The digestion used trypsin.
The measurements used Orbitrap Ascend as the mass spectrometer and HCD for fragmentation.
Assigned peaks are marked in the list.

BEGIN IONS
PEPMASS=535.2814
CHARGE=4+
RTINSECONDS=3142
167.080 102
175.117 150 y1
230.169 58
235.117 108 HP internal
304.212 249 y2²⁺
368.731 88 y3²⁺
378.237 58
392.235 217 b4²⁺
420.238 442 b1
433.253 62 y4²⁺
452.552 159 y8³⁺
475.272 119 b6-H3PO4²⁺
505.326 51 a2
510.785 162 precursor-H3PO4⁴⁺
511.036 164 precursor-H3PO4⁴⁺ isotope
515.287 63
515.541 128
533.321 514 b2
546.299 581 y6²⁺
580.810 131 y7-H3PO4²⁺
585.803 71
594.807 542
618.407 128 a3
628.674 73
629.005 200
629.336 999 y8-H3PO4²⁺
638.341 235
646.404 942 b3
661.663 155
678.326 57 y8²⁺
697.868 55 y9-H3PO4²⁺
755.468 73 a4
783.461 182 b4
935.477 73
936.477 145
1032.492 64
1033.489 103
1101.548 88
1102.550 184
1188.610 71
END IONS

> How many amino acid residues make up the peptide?
Residues: 12.

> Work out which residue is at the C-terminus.
It is arginine (R).

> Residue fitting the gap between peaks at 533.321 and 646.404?
The step is 113.083; leucine or isoleucine (L/I) has residue mass 113.084 and matches it.

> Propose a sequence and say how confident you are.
{"[+304.2071]-DLLHPS[+79.9663]PEEEK[+304.2071]R": "high"}

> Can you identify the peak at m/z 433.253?
Peak at m/z 433.253, assigned y4²⁺: the last 4 residues (EEKR), charge 2+.

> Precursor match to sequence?
The error is -4.7 ppm, given a calculated m/z of 535.2839.

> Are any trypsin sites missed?
Yes, 1: after K11.

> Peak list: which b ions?
b1, b2, b3 and b4.